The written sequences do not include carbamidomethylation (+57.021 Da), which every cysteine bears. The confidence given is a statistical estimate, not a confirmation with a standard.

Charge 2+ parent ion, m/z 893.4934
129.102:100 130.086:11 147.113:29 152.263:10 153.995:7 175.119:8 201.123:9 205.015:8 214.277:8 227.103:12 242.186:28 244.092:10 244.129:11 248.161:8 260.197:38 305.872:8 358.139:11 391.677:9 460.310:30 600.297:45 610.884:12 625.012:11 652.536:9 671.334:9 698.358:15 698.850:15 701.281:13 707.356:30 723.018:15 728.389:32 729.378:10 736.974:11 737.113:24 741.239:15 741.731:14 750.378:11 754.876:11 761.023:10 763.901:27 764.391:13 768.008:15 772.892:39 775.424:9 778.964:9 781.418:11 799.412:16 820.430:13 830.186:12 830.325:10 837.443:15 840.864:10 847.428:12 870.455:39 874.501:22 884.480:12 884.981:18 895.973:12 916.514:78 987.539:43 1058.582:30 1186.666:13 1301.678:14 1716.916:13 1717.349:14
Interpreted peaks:
129.102,y1-18
916.514,y8
600.297,b5
987.539,y9
870.455,b8
772.892,y14^2
260.197,y2
728.389,b6
1058.582,y10
460.310,y4
707.356,b13^2
147.113,y1
242.186,b2
763.901,b14^2
884.981,precursor-17^2
799.412,b7
698.358,b13-18^2
698.850,b13-17^2
764.391,y14-17^2
820.430,b15^2
1186.666,y11
884.480,precursor-18^2
227.103,internal-PE
781.418,b7-18
358.139,internal-PEM
130.086,y1-17
244.129,internal-KD
754.876,b14-18^2
244.092,internal-DQ
201.123,internal-SL
Suggested sequence: LKDQDKAAPEMVSLLK, 99%
PTMs: none | Monoisotopic mass: 1784.9706 Da | Error: +0.9 ppm | Intensity explained: 67% | Taxon: Homo sapiens | Observed mass: 1784.972 Da

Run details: Species: Homo sapiens. The sample was digested using trypsin. MS2 fragmentation method: HCD.